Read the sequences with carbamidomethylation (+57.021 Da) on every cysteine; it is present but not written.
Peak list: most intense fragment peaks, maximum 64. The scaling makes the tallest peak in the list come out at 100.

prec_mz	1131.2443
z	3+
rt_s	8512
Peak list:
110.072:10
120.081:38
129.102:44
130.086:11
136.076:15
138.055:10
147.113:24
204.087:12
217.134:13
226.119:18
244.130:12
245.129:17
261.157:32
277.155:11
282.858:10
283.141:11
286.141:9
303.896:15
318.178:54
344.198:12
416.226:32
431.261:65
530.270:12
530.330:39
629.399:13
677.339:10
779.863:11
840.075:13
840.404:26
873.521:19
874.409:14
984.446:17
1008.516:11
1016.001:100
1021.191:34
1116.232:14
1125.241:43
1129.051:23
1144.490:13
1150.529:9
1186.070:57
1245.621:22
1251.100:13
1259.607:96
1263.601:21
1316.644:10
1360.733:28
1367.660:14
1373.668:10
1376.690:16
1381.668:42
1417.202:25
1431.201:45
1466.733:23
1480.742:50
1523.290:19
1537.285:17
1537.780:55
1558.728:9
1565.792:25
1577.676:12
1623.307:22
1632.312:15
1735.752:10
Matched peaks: imm F at 120.081, y1-H2O at 129.102, y1-NH3 at 130.086, y1 at 147.113, internal FP-CO at 217.134, y2-NH3 at 244.130, internal FP at 245.129, y2 at 261.157, y3 at 318.178, internal PFV at 344.198, y4 at 431.261, y5 at 530.330, y6 at 629.399, y8 at 873.521, b7 at 874.409, b17++ at 1016.001, y26+++ at 1021.191, prec-NH3+++ at 1125.241, b19++ at 1129.051, b9 at 1150.529, b20++ at 1186.070, b21-NH3++ at 1251.100, b21++ at 1259.607, b10 at 1263.601, y12 at 1360.733, b11 at 1376.690, b23++ at 1381.668, b24++ at 1431.201, b25++ at 1480.742, b26++ at 1537.285, b26++ M+1 at 1537.780, b27++ at 1565.792
Match: TLDSWRDEFLIQASPRDPENFPFVVLGNK isolated at M+1, 90%
Theoretical neutral mass: 3389.7044 Da | Source protein: Ras-related protein Rab-7a (RAB7A, P51149) | Taxon: Homo sapiens

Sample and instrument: The biological source of the sample is Homo sapiens. Recorded for this sample: material: stimulated saliva; extract: LysC and trypsin digest; method: nano-LC C18 reversed phase, Q Exactive HF, top12 DDA HCD. For digestion, trypsin was used. Ion dissociation was performed by HCD.